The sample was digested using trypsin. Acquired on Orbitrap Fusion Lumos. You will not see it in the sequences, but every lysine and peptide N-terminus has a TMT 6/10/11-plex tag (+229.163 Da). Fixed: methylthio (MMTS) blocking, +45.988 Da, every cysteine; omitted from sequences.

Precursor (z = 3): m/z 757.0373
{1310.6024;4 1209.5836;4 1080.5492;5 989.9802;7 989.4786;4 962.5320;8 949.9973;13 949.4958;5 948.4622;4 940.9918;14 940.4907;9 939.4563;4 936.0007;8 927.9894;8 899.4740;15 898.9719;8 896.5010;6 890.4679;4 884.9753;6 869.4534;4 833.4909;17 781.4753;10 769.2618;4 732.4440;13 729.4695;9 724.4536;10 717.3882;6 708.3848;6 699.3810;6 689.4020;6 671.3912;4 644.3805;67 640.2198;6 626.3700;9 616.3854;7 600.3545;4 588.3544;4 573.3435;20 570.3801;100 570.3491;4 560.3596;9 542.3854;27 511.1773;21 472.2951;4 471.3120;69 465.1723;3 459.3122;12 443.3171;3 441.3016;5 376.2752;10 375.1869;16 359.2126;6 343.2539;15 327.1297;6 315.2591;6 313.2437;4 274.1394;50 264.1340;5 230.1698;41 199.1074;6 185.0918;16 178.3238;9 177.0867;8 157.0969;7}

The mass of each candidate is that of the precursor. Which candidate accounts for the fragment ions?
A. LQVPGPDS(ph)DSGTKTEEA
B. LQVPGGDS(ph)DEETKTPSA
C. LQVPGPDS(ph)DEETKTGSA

B fits best.

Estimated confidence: confident
Assignments: 157.10 internal PS-CO, 177.09 y2, 185.09 internal PS, 199.11 internal TP, 230.17 tag ion, 274.14 y3, 315.26 a1, 327.13 internal PGGD, 343.25 b1, 375.19 y4, 441.30 internal TK-H2O, 443.32 a2, 459.31 internal TK, 471.31 b2, 542.39 a3, 560.36 internal TKT, 570.38 b3, 588.35 internal ETK, 689.40 internal ETKT, 724.45 b5, 732.44 y5, 781.48 b6, 833.49 y6, 896.50 b7, 898.97 b13-H3PO4^2, 899.47 b13-H3PO4^2 13C, 939.46 b13-NH3^2, 949.50 b14-H3PO4^2, 962.53 y7, 989.48 b14-H2O^2, 989.98 b14-NH3^2, 1080.55 b9-H3PO4, 1209.58 b10-H3PO4